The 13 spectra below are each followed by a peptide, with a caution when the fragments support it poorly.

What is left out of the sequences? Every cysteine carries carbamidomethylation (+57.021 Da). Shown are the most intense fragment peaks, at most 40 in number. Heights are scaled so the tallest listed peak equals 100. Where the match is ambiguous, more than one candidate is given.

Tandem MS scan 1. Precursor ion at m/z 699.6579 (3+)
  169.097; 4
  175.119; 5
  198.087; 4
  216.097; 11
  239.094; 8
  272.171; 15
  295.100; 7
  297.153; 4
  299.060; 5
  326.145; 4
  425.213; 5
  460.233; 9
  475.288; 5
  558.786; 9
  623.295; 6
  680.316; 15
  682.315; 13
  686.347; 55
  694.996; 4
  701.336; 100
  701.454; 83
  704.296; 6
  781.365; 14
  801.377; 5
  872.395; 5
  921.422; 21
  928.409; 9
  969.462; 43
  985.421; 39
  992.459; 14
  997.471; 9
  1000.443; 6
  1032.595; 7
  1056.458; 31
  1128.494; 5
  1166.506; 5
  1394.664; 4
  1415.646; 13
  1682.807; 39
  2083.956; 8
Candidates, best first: unidentified

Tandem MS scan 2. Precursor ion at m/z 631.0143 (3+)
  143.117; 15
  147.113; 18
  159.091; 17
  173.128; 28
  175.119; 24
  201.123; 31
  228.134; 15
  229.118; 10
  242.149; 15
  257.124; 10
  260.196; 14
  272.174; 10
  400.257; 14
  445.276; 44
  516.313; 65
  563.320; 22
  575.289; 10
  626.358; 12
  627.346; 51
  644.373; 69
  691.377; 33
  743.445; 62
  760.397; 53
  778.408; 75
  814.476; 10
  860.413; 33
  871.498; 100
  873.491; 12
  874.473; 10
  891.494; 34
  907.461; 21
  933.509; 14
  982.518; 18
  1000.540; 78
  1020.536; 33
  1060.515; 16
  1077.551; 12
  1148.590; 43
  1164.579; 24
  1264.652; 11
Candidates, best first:
  SK[Methyl]GIYQSLEGAVQAGQLK - 85%
Fragment assignments: 147.113 y1, 173.128 int. SL-28, 201.123 int. SL, 228.134 int. VQ, 242.149 int. QL, 257.124 int. QAG, 260.196 y2, 400.257 b4, 445.276 y4, 516.313 y5, 563.320 b5, 627.346 y6-17, 644.373 y6, 691.377 b6, 743.445 y7, 760.397 b7-18, 778.408 b7, 814.476 y8, 871.498 y9, 873.491 b8-18, 874.473 b8-17, 891.494 b8, 1000.540 y10, 1020.536 b9, 1077.551 b10, 1148.590 b11

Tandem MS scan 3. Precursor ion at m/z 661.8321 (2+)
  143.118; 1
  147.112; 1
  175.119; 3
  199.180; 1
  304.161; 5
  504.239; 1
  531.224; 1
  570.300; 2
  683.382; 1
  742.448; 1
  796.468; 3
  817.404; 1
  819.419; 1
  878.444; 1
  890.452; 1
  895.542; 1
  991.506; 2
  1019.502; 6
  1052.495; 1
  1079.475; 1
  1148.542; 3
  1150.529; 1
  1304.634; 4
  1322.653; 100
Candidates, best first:
  LLQEALEAEER plus a sodium ion in place of a proton (+21.982 Da), site not determined - 90%
Fragment assignments: 175.119 y1, 199.180 a2, 304.161 y2, 504.239 y4, 817.404 y7, 819.419 b7, 890.452 b8, 991.506 a9, 1019.502 b9, 1148.542 b10, 1322.653 precursor

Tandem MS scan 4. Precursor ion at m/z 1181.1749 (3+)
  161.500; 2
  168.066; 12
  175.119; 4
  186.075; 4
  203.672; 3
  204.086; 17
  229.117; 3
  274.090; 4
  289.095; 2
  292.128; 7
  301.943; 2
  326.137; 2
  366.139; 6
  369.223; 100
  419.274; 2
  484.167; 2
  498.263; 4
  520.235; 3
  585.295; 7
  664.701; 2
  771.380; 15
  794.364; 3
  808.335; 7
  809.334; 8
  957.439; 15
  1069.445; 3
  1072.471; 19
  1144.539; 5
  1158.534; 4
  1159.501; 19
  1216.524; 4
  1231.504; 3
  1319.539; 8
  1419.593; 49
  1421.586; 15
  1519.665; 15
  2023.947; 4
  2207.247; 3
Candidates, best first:
  VEYQCQPYYELQGSNYVTCSN[Deamidated]GEWSEPPR - 85%
Fragment assignments: 175.119 y1, 229.117 b2, 289.095 int. QC, 292.128 int. YQ, 369.223 y3, 498.263 y4, 520.235 b4, 585.295 y5, 771.380 y6, 808.335 b6, 957.439 y8, 1072.471 y9, 1159.501 y10, 1231.504 b9, 1319.539 y11, 1519.665 y13

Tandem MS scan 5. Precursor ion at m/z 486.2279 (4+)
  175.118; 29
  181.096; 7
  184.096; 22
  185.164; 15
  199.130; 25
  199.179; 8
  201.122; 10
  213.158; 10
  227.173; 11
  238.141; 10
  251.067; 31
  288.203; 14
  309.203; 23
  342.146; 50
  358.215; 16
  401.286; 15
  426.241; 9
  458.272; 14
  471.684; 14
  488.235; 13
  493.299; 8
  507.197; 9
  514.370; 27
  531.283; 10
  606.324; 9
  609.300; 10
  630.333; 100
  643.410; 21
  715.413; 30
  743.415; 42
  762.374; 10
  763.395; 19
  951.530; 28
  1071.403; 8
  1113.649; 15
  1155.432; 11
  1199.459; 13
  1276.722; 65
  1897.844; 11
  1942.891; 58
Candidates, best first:
  TARPFGIQAPGGTSQMER plus a calcium ion in place of two protons (+37.947 Da), site not determined - 40%
Fragment assignments: 175.118 y1, 426.241 b4, 630.333 b6, 743.415 b7, 1071.403 y10, 1199.459 y11

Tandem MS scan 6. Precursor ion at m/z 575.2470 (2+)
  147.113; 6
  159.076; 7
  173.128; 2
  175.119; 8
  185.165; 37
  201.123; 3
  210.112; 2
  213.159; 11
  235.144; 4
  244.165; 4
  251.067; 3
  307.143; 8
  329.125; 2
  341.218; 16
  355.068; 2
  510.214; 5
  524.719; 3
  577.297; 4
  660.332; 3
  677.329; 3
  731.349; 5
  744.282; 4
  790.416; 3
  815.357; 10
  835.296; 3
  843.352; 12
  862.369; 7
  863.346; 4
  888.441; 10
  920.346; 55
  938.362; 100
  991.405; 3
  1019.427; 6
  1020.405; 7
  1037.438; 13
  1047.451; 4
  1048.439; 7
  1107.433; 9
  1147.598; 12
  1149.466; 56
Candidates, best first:
  TGESAEFVCK + a sodium ion in place of a proton (+21.982 Da) (site open) - 40%
Fragment assignments: 147.113 y1, 159.076 b2, 307.143 y2, 524.719 y9^2, 744.282 b7, 815.357 a8, 843.352 b8, 862.369 y7, 991.405 y8, 1048.439 y9

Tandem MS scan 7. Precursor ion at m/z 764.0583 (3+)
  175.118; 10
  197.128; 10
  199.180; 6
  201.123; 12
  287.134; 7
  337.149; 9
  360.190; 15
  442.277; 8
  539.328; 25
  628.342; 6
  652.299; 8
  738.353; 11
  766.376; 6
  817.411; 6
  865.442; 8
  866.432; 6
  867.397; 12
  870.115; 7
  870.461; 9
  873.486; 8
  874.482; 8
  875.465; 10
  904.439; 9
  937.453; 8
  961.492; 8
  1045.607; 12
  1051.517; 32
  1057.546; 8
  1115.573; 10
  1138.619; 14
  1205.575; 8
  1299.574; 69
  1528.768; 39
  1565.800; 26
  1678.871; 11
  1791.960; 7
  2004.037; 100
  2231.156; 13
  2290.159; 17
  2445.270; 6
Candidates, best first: not identified

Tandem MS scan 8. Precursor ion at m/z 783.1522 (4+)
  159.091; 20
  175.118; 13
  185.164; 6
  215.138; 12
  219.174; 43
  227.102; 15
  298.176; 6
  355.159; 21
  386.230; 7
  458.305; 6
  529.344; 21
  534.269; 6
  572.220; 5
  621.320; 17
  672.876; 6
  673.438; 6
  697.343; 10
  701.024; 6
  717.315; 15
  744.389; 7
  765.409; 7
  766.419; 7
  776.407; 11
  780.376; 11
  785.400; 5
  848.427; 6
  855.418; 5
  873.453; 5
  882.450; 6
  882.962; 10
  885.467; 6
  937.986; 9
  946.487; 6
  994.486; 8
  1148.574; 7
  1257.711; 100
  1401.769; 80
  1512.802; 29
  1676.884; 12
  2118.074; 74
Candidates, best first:
  YSFWLTTIPEQSFQGSP[Oxidation]SADTLKAGLIR - 35%
Fragment assignments: 159.091 Imm-W, 175.118 y1, 215.138 int. LT, 227.102 int. PE, 355.159 int. PEQ, 458.305 y4, 529.344 y5, 534.269 int. SFWL, 672.876 y13^2, 697.343 b5, 717.315 int. PEQSFQ, 744.389 y21^3, 765.409 y15^2, 780.376 b6-18, 873.453 y17-18^2, 937.986 y18-17^2, 946.487 y18^2, 994.486 b8-18, 1257.711 y12, 1401.769 y14, 1512.802 y15-17, 1676.884 y16, 2118.074 y20

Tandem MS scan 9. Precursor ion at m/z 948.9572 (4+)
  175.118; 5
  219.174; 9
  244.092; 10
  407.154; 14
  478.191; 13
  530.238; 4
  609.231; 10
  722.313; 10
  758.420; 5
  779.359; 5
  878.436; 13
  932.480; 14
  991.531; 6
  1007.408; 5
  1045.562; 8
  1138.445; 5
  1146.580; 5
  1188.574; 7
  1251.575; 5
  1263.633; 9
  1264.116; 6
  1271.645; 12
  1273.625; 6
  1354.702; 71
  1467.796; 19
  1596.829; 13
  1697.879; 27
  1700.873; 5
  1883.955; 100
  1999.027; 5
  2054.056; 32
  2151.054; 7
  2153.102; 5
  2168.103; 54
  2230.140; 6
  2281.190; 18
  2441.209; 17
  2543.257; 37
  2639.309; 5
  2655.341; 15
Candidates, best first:
  NEYAMIGNNMITCINGIWTELPMCVATHQLK[Methyl]R - 75%
Fragment assignments: 175.118 y1, 244.092 b2, 407.154 b3, 478.191 b4, 609.231 b5, 722.313 b6, 1271.645 y21^2, 1354.702 y11, 1467.796 y12, 1596.829 y13, 1697.879 y14, 1883.955 y15, 2054.056 y17, 2168.103 y18, 2281.190 y19, 2441.209 y20, 2655.341 y22

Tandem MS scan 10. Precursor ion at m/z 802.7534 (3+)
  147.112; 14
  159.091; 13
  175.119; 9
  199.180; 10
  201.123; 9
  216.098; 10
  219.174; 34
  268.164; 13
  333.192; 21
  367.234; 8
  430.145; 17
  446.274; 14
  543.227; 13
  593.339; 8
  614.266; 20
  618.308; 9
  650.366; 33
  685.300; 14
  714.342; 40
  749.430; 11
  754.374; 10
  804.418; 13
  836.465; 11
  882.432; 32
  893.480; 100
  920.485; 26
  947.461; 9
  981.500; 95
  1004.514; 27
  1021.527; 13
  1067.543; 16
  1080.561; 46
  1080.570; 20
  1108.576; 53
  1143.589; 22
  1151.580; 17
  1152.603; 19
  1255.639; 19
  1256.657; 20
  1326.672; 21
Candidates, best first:
  KENN[Deamidated]QVPAVVAFSQGSVGFLWK - 45%
  KEN[Deamidated]NQVPAVVAFSQGSVGFLWK - 40%
  KENNQ[Deamidated]VPAVVAFSQGSVGFLWK - 10%
Fragment assignments, taking the likeliest candidate: 147.112 y1, 159.091 Imm-W, 216.098 int. SQ, 268.164 int. VPA, 333.192 y2, 367.234 int. VPAV, 446.274 y3, 593.339 y4, 650.366 y5, 714.342 b6, 749.430 y6, 836.465 y7, 882.432 b8, 893.480 y8, 981.500 b9, 1004.514 y9-17, 1021.527 y9, 1080.570 b10, 1108.576 y10, 1255.639 y11, 1326.672 y12

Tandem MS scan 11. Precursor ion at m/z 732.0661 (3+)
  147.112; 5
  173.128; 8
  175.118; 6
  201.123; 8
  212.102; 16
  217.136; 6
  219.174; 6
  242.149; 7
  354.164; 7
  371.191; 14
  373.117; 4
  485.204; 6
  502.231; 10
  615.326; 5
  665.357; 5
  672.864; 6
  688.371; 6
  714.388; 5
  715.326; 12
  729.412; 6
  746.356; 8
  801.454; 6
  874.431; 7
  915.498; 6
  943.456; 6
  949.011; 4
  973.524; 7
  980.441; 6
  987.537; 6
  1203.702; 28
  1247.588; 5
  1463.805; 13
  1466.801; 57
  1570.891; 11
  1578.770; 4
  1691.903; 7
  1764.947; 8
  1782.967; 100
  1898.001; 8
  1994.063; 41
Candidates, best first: no confident match

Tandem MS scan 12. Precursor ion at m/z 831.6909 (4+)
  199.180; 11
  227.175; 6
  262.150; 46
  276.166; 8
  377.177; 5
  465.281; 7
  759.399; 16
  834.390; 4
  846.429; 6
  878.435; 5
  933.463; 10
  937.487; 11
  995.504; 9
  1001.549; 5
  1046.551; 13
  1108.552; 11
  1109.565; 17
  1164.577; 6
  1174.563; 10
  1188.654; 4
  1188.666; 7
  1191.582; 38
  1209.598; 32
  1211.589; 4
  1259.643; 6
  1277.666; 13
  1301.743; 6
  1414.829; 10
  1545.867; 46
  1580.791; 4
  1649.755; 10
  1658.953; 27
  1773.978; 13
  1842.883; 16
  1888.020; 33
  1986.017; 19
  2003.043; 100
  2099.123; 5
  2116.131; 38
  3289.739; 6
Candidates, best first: no reliable match

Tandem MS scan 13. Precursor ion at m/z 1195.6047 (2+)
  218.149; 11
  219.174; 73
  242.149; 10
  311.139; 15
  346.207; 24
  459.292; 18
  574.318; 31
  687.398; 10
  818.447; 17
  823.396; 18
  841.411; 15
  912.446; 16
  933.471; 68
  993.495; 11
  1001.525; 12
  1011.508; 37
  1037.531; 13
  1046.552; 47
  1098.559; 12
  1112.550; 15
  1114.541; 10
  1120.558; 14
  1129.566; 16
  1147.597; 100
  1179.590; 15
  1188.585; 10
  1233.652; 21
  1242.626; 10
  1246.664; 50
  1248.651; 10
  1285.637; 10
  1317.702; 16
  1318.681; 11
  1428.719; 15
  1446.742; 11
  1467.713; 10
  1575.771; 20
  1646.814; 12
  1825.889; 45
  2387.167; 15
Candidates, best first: unknown

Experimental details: The material is from Homo sapiens. FFPE kidney sections on PEN slides, deparaffinized; glomeruli laser-microdissected; proteins extracted by heating at 98°C in Tris/zwittergent, reduced with TCEP, alkylated with iodoacetamide, digested with trypsin/LysC; label-free LC-MS/MS on Q Exactive. The peptides come from proteins digested with trypsin. MS instrument: Q Exactive.